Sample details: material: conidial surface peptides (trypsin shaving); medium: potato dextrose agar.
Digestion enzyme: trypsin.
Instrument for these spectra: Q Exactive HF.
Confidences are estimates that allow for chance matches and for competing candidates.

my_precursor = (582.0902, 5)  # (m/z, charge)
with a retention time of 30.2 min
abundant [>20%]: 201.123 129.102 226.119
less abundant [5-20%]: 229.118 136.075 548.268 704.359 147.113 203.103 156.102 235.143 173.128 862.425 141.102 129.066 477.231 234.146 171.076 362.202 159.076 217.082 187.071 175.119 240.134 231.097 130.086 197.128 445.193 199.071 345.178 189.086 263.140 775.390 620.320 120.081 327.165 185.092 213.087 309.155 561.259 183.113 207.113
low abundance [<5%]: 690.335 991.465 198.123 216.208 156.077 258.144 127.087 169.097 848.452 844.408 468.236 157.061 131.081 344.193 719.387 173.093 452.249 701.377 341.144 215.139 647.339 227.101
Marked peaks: y1 +K = 147.11, y2 +S = 234.15, y3 +Q = 362.20, y4 +D = 477.23, y5 +A = 548.27, y6 +V = 647.34, y7 +G = 704.36, y8 +A = 775.39, y9 +S = 862.43, y10 +E = 991.47, b2 +DI = 229.12, b4 +TD = 445.19, y1-H2O = 129.10, y1-NH3 = 130.09, y3-H2O = 344.19, y3-NH3 = 345.18, y3-NH3(2+) = 173.09, y9-H2O = 844.41, a2 = 201.12, int(AG) = 129.07, int(SA-CO) = 131.08, int(SA) = 159.08, int(DP-CO) = 185.09, int(AD) = 187.07, int(TD-CO) = 189.09, int(IT-H2O) = 197.13, int(PQ-CO) = 198.12, int(TD-H2O) = 199.07, int(TE-CO) = 203.10, int(DP) = 213.09, int(IT) = 215.14, int(TD) = 217.08, int(PQ) = 226.12, int(TE) = 231.10, int(KE-H2O) = 240.13, int(KE) = 258.14, int(PQT-H2O) = 309.16, int(PQT) = 327.17, int(DPQ) = 341.14
Top hit: DITDPQTESSASGLKEKKESAGVADQSK
Estimated confidence: probable
Alternatives: none found
Formula: C119H200N34O50 | Precursor error: -0.2 ppm | Matched intensity: 74% | Cleavages seen: 12 of 27